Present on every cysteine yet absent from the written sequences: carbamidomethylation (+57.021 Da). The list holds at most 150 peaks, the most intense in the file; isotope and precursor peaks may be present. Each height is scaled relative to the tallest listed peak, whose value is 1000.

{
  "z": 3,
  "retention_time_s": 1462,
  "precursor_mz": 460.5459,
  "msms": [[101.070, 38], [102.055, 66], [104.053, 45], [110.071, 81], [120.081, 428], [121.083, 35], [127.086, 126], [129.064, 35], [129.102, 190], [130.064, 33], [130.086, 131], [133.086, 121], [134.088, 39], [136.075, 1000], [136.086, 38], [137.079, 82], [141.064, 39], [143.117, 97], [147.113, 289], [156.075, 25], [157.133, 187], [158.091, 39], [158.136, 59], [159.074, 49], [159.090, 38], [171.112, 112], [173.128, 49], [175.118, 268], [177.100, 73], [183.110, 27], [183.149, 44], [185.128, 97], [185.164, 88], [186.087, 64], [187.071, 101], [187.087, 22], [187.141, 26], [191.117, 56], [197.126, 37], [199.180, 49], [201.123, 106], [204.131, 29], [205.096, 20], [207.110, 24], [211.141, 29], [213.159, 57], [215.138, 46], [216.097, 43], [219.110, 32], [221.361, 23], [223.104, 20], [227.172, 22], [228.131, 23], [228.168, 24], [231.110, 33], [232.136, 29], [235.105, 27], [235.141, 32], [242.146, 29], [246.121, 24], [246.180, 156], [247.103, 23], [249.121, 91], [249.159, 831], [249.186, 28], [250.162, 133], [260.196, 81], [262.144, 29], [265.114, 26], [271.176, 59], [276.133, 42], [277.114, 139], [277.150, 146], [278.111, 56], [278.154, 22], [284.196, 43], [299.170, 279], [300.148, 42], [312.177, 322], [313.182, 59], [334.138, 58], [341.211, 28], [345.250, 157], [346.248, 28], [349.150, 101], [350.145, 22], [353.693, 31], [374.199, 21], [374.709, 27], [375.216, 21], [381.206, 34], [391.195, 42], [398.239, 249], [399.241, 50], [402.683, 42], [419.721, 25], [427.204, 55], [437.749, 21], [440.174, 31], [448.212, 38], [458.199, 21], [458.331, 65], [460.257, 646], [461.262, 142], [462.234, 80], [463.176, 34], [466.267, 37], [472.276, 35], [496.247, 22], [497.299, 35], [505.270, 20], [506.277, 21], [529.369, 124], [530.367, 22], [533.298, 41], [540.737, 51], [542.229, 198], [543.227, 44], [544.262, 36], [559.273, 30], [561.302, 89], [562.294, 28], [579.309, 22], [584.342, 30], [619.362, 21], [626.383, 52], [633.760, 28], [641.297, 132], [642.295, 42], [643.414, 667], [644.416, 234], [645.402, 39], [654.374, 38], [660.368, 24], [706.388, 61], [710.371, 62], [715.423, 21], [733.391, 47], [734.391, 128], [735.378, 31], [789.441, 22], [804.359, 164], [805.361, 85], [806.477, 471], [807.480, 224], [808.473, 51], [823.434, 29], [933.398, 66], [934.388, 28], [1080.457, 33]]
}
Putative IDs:
#1 IGEFEYVDDHR: firm
Modifications: none
Molecular formula: C61H86N16O21
Precursor error: +0.4 ppm
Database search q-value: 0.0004
Measured neutral mass: 1378.616 Da
Specificity: one end was not made by the enzyme
Order not fixed by the main ion series: I1-G2
Annotated peaks:
175.118 y1+
312.177 y2+
427.204 y3+
542.229 y4+
641.297 y5+
804.359 y6+
402.683 y6++
933.398 y7+
1080.457 y8+
540.737 y8++
171.112 b2+
158.091 y1-NH3+
205.096 y3-H2O++
458.199 y7-H2O++
143.117 a2+
334.138 int. GEF
102.055 imm(E)
110.071 imm(H)
120.081 imm(F)
136.075 imm(Y)
121.083 imm(F) iso1
137.079 imm(Y) iso1
313.182 y2+ iso1
642.295 y5+ iso1
805.361 y6+ iso1

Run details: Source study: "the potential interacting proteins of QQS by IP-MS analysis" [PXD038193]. Species sampled: Arabidopsis thaliana. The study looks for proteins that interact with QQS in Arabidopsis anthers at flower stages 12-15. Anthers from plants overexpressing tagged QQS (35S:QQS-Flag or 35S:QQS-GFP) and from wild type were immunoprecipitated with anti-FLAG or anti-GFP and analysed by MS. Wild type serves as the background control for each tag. Conditions of this sample: material: anthers; time: flower stage 12-15; genotype: QQS overexpression (35S:QQS-GFP); extract: anti-GFP immunoprecipitation. The peptides come from proteins digested with trypsin. Instrument = LTQ; fragmentation = HCD.